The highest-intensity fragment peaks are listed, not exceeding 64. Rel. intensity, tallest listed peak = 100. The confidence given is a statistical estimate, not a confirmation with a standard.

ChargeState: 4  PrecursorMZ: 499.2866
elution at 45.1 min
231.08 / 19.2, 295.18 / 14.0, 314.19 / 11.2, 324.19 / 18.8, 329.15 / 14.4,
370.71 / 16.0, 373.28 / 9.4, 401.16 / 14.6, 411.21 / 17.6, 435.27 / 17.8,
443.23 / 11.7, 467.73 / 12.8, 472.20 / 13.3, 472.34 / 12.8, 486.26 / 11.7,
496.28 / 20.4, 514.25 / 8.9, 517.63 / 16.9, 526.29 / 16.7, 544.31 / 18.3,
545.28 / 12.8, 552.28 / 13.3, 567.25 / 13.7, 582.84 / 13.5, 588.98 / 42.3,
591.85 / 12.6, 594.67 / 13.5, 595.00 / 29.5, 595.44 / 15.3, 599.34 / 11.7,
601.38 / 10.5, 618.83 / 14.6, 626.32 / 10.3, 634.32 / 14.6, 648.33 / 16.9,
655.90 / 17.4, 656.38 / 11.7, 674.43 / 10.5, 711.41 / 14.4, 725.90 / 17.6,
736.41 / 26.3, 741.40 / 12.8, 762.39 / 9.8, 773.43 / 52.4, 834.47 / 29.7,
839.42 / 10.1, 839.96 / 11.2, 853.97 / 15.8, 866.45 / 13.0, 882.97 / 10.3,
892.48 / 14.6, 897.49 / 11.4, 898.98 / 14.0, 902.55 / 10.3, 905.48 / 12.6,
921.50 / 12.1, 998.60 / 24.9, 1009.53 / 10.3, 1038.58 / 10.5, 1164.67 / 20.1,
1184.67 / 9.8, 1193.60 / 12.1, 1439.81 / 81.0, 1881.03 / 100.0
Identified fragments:
373.28 → y3
472.34 → y4
601.38 → y5
773.43 → y7
998.60 → y9
591.85 → y11 2+
655.90 → y12 2+
1439.81 → y13
834.47 → y15 2+
594.67 → y16 3+
1881.03 → y17
1164.67 → y11-H2O
582.84 → y11-H2O 2+
711.41 → y13-H2O 2+
882.97 → y16-NH3 2+
892.48 → b8-NH3
401.16 → int. GDEV
486.26 → int. DLEK
Top hit: IVNDLEKPSPKGDEVLLK - 99%
PTMs: none; Molecular formula: C89H152N22O29; Theoretical neutral mass: 1993.1096 Da; Share of listed intensity explained: 40%; Cleavages seen: 11 of 17; Source protein: alcohol dehydrogenase (SAMN05444388_11243, A0A1M5TUD4); Measured neutral mass: 1993.117 Da; Order not shown by the fragments: D4-L5, P8-S9, P10-K11, G12-D13, L16-K18

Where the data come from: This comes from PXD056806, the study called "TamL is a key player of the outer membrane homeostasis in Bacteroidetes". The analysed material came from Flavobacterium johnsoniae. The sample: medium: CYE medium. Enzyme: trypsin. Data acquired on timsTOF Pro.